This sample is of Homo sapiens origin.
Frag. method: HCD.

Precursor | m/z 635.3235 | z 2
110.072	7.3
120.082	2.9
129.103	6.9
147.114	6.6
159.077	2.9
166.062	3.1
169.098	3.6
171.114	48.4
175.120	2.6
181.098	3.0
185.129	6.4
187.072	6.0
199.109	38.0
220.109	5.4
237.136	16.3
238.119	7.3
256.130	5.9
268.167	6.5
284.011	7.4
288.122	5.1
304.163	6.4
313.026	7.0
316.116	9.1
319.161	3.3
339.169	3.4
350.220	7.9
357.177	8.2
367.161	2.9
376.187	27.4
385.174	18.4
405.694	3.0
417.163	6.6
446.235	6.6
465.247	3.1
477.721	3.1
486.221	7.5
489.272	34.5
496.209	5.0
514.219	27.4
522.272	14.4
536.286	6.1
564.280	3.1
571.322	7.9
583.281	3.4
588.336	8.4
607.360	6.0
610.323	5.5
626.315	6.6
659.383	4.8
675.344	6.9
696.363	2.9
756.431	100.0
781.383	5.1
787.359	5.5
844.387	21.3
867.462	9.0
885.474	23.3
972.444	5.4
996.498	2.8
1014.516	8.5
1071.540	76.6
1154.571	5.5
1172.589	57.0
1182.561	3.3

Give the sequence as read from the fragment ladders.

In neutral form, the 2+ precursor at m/z 635.3235 has a mass of 1268.632 Da.

y ladder (C-terminus first), start = water + proton (19.018):
y1 147.114: +128.096 = K
y3 319.161: +172.047 = a gap that may be D + G (this step gives no order)
y4 376.187: +57.026 = G
y5 489.272: +113.085 = L/I
y6 588.336: +99.064 = V
y7 659.383: +71.047 = A
y8 756.431: +97.048 = P
y9 885.474: +129.043 = E
y10 1014.516: +129.042 = E
y11 1071.540: +57.024 = G
y12 1172.589: +101.049 = T
Delta (MH+ - last y): 97.05 = P

We read the b series from the N-terminus, starting from a proton (1.007):
b2 199.109: +198.102 = a gap that may be P + T (this step gives no order)
b3 256.130: +57.021 = G
b4 385.174: +129.044 = E
b5 514.219: +129.045 = E
b(n) 781.383: +267.164 = a gap that this step does not resolve

These steps get as far as PTGEEPAVLG<gap 172.047>K, leaving the gaps open. Each L may be isoleucine.

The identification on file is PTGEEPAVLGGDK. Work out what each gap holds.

The gap of 172.047 is GD, calculated 172.048.
Peptide mass: 1268.625 Da (calculated).

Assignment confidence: very high
Fragment ions: 129.10 (y1-H2O); 147.11 (y1); 159.08 (TG internal); 169.10 (PA internal); 171.11 (a2); 181.10 (b2-H2O); 187.07 (GE internal); 199.11 (b2); 238.12 (b3-H2O); 256.13 (b3); 268.17 (PAV internal); 288.12 (TGE internal); 316.12 (GEE internal); 319.16 (y3); 357.18 (a4); 367.16 (b4-H2O); 376.19 (y4); 385.17 (b4); 417.16 (TGEE internal); 486.22 (a5); 489.27 (y5); 496.21 (b5-H2O); 514.22 (b5); 571.32 (y6-NH3); 588.34 (y6); 626.32 (prec-H2O²⁺); 659.38 (y7); 756.43 (y8); 781.38 (b8); 867.46 (y9-H2O); 885.47 (y9); 996.50 (y10-H2O); 1014.52 (y10); 1071.54 (y11); 1154.57 (y12-H2O); 1172.59 (y12)